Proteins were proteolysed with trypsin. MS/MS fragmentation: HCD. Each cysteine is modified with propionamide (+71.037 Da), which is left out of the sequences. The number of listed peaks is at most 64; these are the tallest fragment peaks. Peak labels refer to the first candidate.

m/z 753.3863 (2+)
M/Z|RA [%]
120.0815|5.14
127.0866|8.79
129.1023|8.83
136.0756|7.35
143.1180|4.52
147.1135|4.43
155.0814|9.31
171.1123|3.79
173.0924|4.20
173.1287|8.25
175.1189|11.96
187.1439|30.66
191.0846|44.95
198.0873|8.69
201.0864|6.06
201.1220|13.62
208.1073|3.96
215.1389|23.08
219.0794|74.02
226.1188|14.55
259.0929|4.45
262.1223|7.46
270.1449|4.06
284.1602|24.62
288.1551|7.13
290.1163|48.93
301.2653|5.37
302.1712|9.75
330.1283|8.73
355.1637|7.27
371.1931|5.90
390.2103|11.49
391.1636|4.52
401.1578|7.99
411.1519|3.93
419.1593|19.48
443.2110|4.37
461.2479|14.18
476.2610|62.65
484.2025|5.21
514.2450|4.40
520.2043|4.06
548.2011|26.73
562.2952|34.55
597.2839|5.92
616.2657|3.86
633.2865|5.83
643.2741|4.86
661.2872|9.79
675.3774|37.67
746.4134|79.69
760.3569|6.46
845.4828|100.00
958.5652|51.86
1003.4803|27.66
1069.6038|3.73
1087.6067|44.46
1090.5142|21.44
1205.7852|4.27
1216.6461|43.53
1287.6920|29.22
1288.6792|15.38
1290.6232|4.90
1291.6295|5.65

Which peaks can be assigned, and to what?
175.1189  y_1
390.2103  y_4
461.2479  y_5
562.2952  y_6
675.3774  y_7
746.4134  y_8
845.4828  y_9
958.5652  y_10
1087.6067  y_11
1216.6461  y_12
1287.6920  y_13
219.0794  b_2
290.1163  b_3
419.1593  b_4
548.2011  b_5
661.2872  b_6
760.3569  b_7
1069.6038  y_11-H2O
155.0814  b_2-CH4SO
226.1188  b_3-CH4SO
355.1637  b_4-CH4SO
484.2025  b_5-CH4SO
597.2839  b_6-CH4SO
643.2741  b_6-H2O
191.0846  a_2
262.1223  a_3
391.1636  a_4
520.2043  a_5
633.2865  a_6
143.1180  int. VA-CO
171.1123  int. VA
173.0924  int. TA
187.1439  int. LT-CO
201.0864  int. AE
215.1389  int. LT
259.0929  int. EE
330.1283  int. AEE
443.2110  int. AEEI

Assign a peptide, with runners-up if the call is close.
M[+15.9949]AAEEIVALTAGGTR, 0.99

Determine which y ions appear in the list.
y1, y4, y5, y6, y7, y8, y9, y10, y11, y12 and y13.

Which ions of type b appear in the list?
b2, b3, b4, b5, b6 and b7.

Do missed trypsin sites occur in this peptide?
The peptide contains none.

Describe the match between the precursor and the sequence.
From the calculated m/z, 753.3850, an error of +1.7 ppm follows.